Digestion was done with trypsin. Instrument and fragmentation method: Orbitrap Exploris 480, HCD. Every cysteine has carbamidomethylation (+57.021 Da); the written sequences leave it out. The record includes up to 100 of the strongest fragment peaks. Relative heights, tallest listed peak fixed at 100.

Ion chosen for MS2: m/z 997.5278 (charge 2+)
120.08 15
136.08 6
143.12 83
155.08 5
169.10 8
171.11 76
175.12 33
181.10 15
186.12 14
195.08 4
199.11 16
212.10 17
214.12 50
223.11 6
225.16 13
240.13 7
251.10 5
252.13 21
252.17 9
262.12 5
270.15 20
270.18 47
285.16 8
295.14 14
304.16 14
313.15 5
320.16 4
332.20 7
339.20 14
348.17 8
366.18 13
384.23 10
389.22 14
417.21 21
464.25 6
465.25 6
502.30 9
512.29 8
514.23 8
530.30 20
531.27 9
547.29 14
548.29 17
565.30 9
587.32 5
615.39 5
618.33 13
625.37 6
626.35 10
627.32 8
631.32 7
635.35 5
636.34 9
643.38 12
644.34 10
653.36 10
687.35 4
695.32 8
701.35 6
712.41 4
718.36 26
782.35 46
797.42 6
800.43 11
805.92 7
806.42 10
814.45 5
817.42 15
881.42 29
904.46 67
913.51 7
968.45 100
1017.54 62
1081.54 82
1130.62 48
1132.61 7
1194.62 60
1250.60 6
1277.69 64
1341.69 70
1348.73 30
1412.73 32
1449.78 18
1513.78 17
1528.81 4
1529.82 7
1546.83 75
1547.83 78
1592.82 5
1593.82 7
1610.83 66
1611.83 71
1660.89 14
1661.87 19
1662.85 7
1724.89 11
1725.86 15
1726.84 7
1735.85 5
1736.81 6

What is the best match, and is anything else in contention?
{"GIVNPTAFLLSVSM[Oxidation]MLER": "probable, 95%"}

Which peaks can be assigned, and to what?
immonium F: 120.08
a2: 143.12
b2: 171.11
y1: 175.12
PT-H2O internal: 181.10
VN-CO internal: 186.12
PT internal: 199.11
NP internal: 212.10
VN internal: 214.12
PTA-H2O internal: 252.13
b3-H2O: 252.17
PTA internal: 270.15
b3: 270.18
NPT-H2O internal: 295.14
y2: 304.16
NPT internal: 313.15
AFL internal: 332.20
b5-NH3: 464.25
PTAFL internal: 530.30
y4: 548.29
b6-NH3: 565.30
y5-CH4SO: 631.32
b7-H2O: 635.35
b7-NH3: 636.34
PTAFLL internal: 643.38
b7: 653.36
y5: 695.32
y6-CH4SO: 718.36
y6: 782.35
b8: 800.43
y14++: 805.92
y14++ 13C: 806.42
y7-CH4SO: 817.42
y7: 881.42
y8-CH4SO: 904.46
b9: 913.51
y8: 968.45
y9-CH4SO: 1017.54
y9: 1081.54
y10-CH4SO: 1130.62
y10: 1194.62
y11-CH4SO: 1277.69
y11: 1341.69
y12-CH4SO: 1348.73
y12: 1412.73
y13-CH4SO: 1449.78
y13: 1513.78
y14-CH4SO: 1546.83
y14-CH4SO 13C: 1547.83
y14-H2O: 1592.82
y14-H2O 13C: 1593.82
y14: 1610.83
y14 13C: 1611.83

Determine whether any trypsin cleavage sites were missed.
None present.

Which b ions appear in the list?
b2, b3, b7, b8 and b9.

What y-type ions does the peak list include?
y1, y2, y4, y5, y6, y7, y8, y9, y10, y11, y12, y13 and y14.

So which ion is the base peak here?
The peak at m/z 968.45 is assigned to y8, which represents the last 8 residues (SVSMMLER), charge 1+.